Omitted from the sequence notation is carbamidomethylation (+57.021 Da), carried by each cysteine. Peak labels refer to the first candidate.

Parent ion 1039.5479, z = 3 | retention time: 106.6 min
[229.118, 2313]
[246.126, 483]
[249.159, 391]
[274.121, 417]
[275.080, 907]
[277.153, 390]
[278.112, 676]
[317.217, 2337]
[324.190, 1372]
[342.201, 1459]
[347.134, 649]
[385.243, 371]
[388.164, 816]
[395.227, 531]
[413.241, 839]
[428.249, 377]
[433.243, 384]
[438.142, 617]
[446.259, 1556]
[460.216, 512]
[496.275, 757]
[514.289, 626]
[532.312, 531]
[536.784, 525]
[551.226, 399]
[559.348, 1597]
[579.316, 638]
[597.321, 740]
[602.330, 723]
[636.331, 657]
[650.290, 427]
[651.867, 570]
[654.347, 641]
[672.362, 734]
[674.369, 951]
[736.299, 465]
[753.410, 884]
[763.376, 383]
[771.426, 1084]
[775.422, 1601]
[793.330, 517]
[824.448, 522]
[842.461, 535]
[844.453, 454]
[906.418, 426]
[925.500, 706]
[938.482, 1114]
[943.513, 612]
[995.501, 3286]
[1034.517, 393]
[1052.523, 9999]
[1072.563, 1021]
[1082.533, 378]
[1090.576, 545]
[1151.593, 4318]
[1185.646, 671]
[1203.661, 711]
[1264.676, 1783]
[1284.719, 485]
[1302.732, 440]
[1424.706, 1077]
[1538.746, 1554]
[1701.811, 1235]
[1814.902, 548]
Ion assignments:
1052.523  y10+
1151.593  y11+
995.501  y9+
317.217  y3+
229.118  b2+
1264.676  y12+
775.422  y7+
559.348  y5+
446.259  y4+
1538.746  y14+
342.201  b3+
324.190  b3-H2O+
1701.811  y15+
938.482  y8+
771.426  b8+
1424.706  y13+
1072.563  b11-H2O+
674.369  y6+
275.080  internal NC
753.410  b8-H2O+
413.241  b4+
388.164  internal NCL
496.275  b5-H2O+
597.321  b6-H2O+
672.362  b7+
1203.661  b12+
925.500  b10-H2O+
278.112  internal YN
1185.646  b12-H2O+
654.347  b7-H2O+
514.289  b5+
438.142  internal YNC
943.513  b10+
1814.902  y16+
1090.576  b11+
842.461  b9+
395.227  b4-H2O+
824.448  b9-H2O+
1284.719  b13-H2O+
246.126  internal CL-CO
1302.732  b13+
274.121  internal CL
551.226  internal LYNC
1034.517  y10-H2O+
249.159  internal LY-CO
277.153  internal LY
433.243  internal ATFI
428.249  y4-H2O+
385.243  a4+
Rank 1: EVLATTGVATFIVLYNCLVGGYTDLEGIK, high, 99%
Formula: C142H226N32O44S
Precursor error: +2.2 ppm
Intensity explained: 88%
Cleavages seen: 24 of 28
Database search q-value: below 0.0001
Taxon: Phaeodactylum tricornutum
Neutral mass: 3115.622 Da
Stretches of unproven order: E1-V2, T6-G7, G27-K29

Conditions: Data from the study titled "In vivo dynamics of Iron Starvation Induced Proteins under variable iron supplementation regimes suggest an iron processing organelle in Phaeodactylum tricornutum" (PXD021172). Sample species: Phaeodactylum tricornutum. Sample conditions: material: cells. The peptides come from proteins digested with trypsin. The experiment used Q Exactive Plus as its mass spectrometer.